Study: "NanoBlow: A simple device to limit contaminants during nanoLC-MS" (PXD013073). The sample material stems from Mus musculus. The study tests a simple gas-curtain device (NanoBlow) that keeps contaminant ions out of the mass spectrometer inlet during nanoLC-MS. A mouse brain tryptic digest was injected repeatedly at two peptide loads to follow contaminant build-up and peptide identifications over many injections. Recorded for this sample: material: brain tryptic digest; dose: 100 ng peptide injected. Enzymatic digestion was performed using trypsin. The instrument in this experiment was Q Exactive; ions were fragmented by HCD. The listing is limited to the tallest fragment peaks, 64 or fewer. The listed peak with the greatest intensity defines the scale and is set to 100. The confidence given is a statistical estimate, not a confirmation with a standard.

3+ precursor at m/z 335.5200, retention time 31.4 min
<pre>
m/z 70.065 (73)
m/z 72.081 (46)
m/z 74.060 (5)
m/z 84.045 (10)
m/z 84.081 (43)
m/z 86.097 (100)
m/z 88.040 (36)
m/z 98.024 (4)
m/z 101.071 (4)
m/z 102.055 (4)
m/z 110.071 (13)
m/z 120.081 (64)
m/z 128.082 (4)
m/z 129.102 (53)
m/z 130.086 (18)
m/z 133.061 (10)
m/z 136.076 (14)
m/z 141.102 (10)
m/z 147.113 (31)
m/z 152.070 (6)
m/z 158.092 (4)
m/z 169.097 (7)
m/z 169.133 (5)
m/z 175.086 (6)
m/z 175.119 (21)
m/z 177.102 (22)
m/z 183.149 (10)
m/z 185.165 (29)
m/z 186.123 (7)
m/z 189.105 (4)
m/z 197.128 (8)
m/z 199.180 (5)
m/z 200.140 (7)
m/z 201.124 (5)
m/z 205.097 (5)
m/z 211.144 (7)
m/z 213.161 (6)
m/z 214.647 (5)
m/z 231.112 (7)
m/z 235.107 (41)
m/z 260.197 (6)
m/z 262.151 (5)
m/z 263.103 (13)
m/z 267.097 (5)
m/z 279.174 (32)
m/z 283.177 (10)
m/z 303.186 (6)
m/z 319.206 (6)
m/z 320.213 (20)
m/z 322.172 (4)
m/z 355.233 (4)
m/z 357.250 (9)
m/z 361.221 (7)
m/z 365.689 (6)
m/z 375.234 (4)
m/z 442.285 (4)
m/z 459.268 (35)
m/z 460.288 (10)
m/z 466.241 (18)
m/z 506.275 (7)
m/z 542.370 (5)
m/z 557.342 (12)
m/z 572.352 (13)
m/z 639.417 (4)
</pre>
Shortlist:
* SSAVTMAPIK (prob. 0.40)
Peak annotations: imm(P) at 70.065 | imm(V) at 72.081 | y1^2+ at 74.060 | imm(K-NH3) at 84.081 | imm(L/I) at 86.097 | y1-H2O at 129.102 | y1-NH3 at 130.086 | y1 at 147.113 | y4^2+ at 214.647 | y2 at 260.197 | y3 at 357.250